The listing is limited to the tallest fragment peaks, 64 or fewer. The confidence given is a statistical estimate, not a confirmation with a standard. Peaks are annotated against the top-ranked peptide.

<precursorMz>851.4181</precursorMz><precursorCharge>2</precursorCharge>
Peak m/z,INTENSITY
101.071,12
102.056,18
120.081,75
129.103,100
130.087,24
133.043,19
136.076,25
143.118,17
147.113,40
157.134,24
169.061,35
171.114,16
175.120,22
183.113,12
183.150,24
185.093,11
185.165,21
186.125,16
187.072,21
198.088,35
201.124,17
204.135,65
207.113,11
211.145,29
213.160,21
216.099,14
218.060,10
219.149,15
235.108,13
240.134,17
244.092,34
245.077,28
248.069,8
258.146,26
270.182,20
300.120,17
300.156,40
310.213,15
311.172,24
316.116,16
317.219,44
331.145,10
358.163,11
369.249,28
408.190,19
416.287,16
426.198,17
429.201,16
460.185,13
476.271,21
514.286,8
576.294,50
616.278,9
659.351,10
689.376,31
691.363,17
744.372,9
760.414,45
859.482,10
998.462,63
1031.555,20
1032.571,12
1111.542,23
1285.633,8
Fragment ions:
147.113 y1 +K
476.271 y4 +SIE
691.363 y6 +SQ
426.198 y7^2+ +C(+57.02)
998.462 y8 +F
1111.542 y9 +I
187.072 b2 +EG
244.092 b3 +G
129.103 y1-18
130.087 y1-17
258.146 y2-18
169.061 b2-18
102.056 a1
216.099 a3
101.071 Imm-Q
120.081 Imm-F
133.043 Imm-C(cam)
Sequence: EGGLSFIFC(+57.02)SQSIEK, probability 0.99
Monoisotopic mass: 1700.8080 Da | Matched intensity: 37% | Bond coverage: 8 of 14 | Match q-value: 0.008 | Residues the ladder does not order: E1-G2, L4-F6, S10-Q11, S12-E14
Apparently also in the isolation window: LADELKGELC(+57.02)GVVLGK (2+), giving y2 204.135, b3 300.156, y3 317.219, y4 416.287, b4 429.201, y10 1031.555

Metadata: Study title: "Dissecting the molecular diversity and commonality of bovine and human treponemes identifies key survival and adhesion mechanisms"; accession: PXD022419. Sample details: organism: Treponema sp. T19; material: cell pellet. The protease here was trypsin. Instrument = Q Exactive.